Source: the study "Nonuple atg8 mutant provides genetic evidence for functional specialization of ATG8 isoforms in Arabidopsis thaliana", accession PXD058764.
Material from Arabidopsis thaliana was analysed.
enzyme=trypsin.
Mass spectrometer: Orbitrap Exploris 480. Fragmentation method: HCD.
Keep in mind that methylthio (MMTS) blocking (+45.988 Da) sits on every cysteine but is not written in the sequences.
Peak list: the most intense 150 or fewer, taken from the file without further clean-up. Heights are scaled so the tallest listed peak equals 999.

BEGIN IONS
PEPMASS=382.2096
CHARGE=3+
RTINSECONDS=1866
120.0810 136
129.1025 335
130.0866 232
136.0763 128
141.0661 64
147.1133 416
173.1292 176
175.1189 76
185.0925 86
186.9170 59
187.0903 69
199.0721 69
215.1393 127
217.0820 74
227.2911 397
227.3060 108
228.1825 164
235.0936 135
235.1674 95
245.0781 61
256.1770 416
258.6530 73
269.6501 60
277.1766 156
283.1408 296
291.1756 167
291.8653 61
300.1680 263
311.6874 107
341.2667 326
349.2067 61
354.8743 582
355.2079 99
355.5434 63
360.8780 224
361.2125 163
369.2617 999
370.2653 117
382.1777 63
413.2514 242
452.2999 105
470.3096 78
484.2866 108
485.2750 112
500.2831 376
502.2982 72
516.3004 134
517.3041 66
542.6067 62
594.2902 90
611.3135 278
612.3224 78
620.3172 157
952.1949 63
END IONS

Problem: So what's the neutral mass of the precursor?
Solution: (m/z − 1.00728) × 3 = 1143.607 Da.

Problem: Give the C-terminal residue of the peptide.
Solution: Lysine, K.

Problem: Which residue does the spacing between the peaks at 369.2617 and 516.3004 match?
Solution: Gap: 147.0387 | Match: methionine (M) with oxidation | Residue mass: 147.0354

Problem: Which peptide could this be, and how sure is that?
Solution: RVLM(+15.99)ESIH(+15.99)K (90%)

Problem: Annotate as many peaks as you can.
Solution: {"147.1133": "y1", "300.1680": "y2", "413.2514": "y3", "500.2831": "y4", "256.1770": "b2", "369.2617": "b3", "516.3004": "b4", "258.6530": "b4^2", "129.1025": "y1-H2O", "130.0866": "y1-NH3", "283.1408": "y2-NH3", "611.3135": "y5-H2O", "120.0810": "b2-NH3^2", "452.2999": "b4-CH4SO", "228.1825": "a2", "341.2667": "a3", "360.8780": "prec-CH4SO^3", "199.0721": "int. ES-H2O", "217.0820": "int. ES", "361.2125": "prec-CH4SO^3 iso1", "370.2653": "b3 iso1", "517.3041": "b4 iso1", "612.3224": "y5-H2O iso1"}

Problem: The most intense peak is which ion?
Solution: Peak m/z 369.2617 -> b3: the first 3 residues (RVL), charge 1+.

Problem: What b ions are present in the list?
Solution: b2, b3 and b4.

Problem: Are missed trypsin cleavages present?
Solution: No cut occurred after R1, so the count is 1.

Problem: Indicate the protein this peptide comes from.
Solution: Large ribosomal subunit protein eL19x (RPL19A, Q9SRX2), residues 136 to 144 (shared; other genes: 6).